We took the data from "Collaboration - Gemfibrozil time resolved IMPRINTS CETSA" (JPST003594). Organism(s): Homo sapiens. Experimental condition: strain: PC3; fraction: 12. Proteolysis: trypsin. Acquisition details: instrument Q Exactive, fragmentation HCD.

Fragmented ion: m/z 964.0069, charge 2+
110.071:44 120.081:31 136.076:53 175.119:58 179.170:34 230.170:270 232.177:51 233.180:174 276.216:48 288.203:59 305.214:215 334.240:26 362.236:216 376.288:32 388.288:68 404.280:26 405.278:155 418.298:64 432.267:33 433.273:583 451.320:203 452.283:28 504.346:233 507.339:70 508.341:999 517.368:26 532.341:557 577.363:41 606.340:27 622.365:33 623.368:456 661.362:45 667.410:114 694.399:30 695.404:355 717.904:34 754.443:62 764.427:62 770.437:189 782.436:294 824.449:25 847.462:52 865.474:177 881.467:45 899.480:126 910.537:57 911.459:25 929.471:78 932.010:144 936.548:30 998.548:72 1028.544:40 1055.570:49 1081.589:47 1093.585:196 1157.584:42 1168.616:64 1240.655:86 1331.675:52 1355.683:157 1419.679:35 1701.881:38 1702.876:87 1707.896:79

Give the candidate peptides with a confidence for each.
{"(tmtpro)-GAVYSM(ox)VEFN(deam)GK(tmtpro)": "secure"}

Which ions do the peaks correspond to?
y1 +K(tmtpro) 451.32
y2 +G 508.34
y3 +N(deam) 623.37
y4 +F 770.44
y5 +E 899.48
y6 +V 998.55
b1 +(tmtpro)-G 362.24
b2 +A 433.27
b3 +V 532.34
b4 +Y 695.40
b5 +S 782.44
b6 +M(ox) 929.47
b7 +V 1028.54
b8 +E 1157.58
b10 +FN(deam) 1419.68
y3-NH3 606.34
y5-H2O 881.47
y7-CH4SO 1081.59
y8-CH4SO 1168.62
y9-CH4SO 1331.68
b5-H2O 764.43
b6-CH4SO 865.47
b6-H2O 911.46
b8-CH4SO 1093.59
b9-CH4SO 1240.66
b10-CH4SO 1355.68
a1 334.24
a2 405.28
a3 504.35
a4 667.41
a5 754.44
precursor-CH4SO^2+ 932.01
imm(F) 120.08
imm(Y) 136.08
tag ion 305.21